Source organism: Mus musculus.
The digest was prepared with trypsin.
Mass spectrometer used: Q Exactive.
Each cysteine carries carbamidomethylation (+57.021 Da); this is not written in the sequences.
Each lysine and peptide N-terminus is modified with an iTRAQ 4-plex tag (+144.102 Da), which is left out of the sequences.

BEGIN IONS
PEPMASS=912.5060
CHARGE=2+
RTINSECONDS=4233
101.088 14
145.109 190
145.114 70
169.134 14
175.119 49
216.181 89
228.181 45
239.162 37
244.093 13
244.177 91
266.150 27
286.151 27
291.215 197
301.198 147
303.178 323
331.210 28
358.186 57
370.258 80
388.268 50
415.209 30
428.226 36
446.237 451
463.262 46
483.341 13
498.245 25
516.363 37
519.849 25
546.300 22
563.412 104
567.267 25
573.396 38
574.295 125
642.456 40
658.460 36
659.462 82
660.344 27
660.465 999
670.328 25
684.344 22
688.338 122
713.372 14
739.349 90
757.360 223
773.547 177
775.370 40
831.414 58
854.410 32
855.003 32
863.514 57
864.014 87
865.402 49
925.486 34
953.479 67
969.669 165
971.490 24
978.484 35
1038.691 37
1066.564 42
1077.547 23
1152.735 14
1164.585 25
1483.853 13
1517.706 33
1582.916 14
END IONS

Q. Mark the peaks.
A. 291.215 y1 +K; 563.412 y2 +K; 660.465 y3 +P; 773.547 y4 +L; 969.669 y6 +PV; 244.177 b1 +V; 331.210 b2 +S; 446.237 b3 +D; 574.295 b4 +Q; 688.338 b5 +N; 642.456 y3-H2O; 1038.691 y7-H3PO4; 519.849 y7-H3PO4++; 1152.735 y8-H3PO4; 428.226 b3-H2O; 670.328 b5-H2O; 757.360 b6-H3PO4; 854.410 b7-H3PO4; 953.479 b8-H3PO4; 1066.564 b9-H3PO4; 216.181 a1; 546.300 a4; 660.344 a5; 863.514 precursor-H3PO4++; 244.093 int DQ; 370.258 int PK; 483.341 int LPK; 145.109 cleaved tag; 864.014 precursor-H3PO4++ isotope

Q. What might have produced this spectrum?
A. VSDQNS[+79.9663]PVLPKK (99%)

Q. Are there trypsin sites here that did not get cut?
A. The peptide has 1, after K11.